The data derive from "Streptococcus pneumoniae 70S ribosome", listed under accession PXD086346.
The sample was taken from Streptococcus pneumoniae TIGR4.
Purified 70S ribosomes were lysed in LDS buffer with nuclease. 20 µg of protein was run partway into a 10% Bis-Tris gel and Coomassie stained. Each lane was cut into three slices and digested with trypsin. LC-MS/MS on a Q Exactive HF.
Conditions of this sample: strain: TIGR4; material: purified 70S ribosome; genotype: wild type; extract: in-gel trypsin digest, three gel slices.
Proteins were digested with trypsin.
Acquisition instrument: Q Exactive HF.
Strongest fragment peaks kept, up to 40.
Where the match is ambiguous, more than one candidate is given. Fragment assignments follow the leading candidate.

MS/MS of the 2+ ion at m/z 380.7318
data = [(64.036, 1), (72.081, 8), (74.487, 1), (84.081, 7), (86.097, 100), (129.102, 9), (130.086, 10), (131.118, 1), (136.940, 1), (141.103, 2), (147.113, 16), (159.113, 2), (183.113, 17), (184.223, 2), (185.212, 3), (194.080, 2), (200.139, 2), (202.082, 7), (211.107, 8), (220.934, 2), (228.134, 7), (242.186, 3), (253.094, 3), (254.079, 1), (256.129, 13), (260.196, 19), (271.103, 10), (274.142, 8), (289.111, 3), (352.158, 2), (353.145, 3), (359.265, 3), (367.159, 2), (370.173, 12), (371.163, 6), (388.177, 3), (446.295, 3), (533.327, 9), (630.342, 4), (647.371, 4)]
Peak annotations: 72.081 imm(V); 84.081 imm(K-NH3); 86.097 imm(L/I); 129.102 y1-H2O; 130.086 y1-NH3; 147.113 y1; 200.139 a2; 202.082 int. NS; 211.107 b2-NH3; 228.134 b2; 242.186 y2-H2O; 256.129 int. SSV-H2O; 260.196 y2; 274.142 int. SSV; 359.265 y3; 446.295 y4; 533.327 y5; 630.342 y6-NH3; 647.371 y6
Assignment: LNSSVIK (confidence 0.99)
Elemental formula: C33H61N9O11
Calculated mass: 759.4491 Da
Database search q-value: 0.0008